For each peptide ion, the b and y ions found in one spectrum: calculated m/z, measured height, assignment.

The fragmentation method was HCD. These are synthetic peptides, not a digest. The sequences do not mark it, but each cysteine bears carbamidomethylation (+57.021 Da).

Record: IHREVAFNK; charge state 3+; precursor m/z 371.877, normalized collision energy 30
m=147.113 i=442 <y1>
m=204.129 i=21 <b3^2>
m=251.150 i=137 <b2>
m=261.156 i=347 <y2>
m=268.651 i=127 <b4^2>
m=318.185 i=148 <b5^2>
m=353.703 i=212 <b6^2>
m=407.251 i=34 <b3>
m=408.224 i=175 <y3>
m=432.240 i=198 <y7^2>
m=479.261 i=186 <y4>
m=500.770 i=999 <y8^2>
m=536.294 i=129 <b4>
m=578.330 i=35 <y5>
m=635.362 i=100 <b5>
m=706.399 i=274 <b6>
m=853.468 i=100 <b7>

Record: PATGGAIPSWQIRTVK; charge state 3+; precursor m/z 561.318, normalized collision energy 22
m=147.113 i=39 <y1>
m=169.097 i=399 <b2>
m=270.145 i=131 <b3>
m=327.166 i=27 <b4>
m=384.188 i=8 <b5>
m=455.225 i=53 <b6>
m=465.780 i=12 <y7^2>
m=503.330 i=16 <y4>
m=557.822 i=230 <y9^2>
m=568.309 i=80 <b7>
m=614.364 i=40 <y10^2>
m=616.414 i=19 <y5>
m=649.883 i=49 <y11^2>
m=668.362 i=10 <b13^2>
m=678.393 i=115 <y12^2>
m=706.904 i=313 <y13^2>
m=718.886 i=12 <b14^2>
m=744.473 i=19 <y6>
m=752.394 i=12 <b9>
m=757.428 i=999 <y14^2>
m=768.420 i=30 <b15^2>
m=792.946 i=289 <y15^2>
m=1114.637 i=52 <y9>

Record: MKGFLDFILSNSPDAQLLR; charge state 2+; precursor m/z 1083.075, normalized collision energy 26
m=175.119 i=349 <y1>
m=600.383 i=324 <y5>
m=607.330 i=166 <y11^2>
m=692.344 i=316 <b6>
m=812.462 i=405 <y7>
m=839.412 i=181 <b7>
m=899.495 i=295 <y8>
m=952.496 i=552 <b8>
m=1013.537 i=339 <y9>
m=1017.555 i=272 <y18^2>
m=1065.580 i=750 <b9>
m=1100.569 i=987 <y10>
m=1152.612 i=230 <b10>
m=1213.654 i=999 <y11>
m=1326.738 i=374 <y12>
m=1353.687 i=206 <b12>
m=1473.806 i=420 <y13>
m=1588.833 i=314 <y14>
m=1701.917 i=181 <y15>